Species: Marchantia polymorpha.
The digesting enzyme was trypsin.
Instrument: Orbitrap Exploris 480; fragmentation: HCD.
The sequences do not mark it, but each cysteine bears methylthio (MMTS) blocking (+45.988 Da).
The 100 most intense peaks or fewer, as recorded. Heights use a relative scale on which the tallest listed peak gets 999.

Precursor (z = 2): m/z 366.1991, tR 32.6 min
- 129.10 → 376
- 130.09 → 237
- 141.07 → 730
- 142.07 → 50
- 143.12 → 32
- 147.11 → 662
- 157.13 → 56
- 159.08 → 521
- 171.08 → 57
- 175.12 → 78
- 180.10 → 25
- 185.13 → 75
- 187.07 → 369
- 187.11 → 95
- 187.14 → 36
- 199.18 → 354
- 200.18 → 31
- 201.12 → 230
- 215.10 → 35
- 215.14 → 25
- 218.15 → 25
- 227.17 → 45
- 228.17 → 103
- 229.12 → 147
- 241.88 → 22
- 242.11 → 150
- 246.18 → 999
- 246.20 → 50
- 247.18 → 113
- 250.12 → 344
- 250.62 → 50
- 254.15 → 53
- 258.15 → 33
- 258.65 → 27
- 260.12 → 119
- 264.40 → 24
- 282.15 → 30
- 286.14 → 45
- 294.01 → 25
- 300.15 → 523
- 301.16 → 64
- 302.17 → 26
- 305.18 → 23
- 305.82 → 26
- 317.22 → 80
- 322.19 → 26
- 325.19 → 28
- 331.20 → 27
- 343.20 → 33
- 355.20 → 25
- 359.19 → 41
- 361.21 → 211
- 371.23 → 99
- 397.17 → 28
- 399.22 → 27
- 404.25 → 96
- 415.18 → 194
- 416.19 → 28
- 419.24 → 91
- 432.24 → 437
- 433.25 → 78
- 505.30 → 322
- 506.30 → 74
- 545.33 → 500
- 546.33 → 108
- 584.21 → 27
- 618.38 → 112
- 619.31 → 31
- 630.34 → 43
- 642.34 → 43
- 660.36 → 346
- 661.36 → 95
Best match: ADLADVK, 0.99
PTMs: none
Elemental formula: C31H54N8O12
Theoretical neutral mass: 730.3861 Da
Explained intensity: 65%
Backbone bonds with an ion: 6 of 6
Peak labels:
129.10 → y1-H2O+
130.09 → y1-NH3+
147.11 → y1+
157.13 → internal LA-CO
159.08 → a2+
185.13 → internal LA
187.07 → b2+
187.11 → internal DV-CO
201.12 → internal DL-CO
215.10 → internal DV
228.17 → y2-H2O+
229.12 → internal DL
246.18 → y2+
247.18 → y2+ isotope
282.15 → b3-H2O+
286.14 → internal ADV
300.15 → b3+
301.16 → b3+ isotope
343.20 → y3-H2O+
361.21 → y3+
399.22 → internal LADV
415.18 → internal DLAD
416.19 → internal DLAD isotope
432.24 → y4+
433.25 → y4+ isotope
545.33 → y5+
546.33 → y5+ isotope
642.34 → y6-H2O+
660.36 → y6+
661.36 → y6+ isotope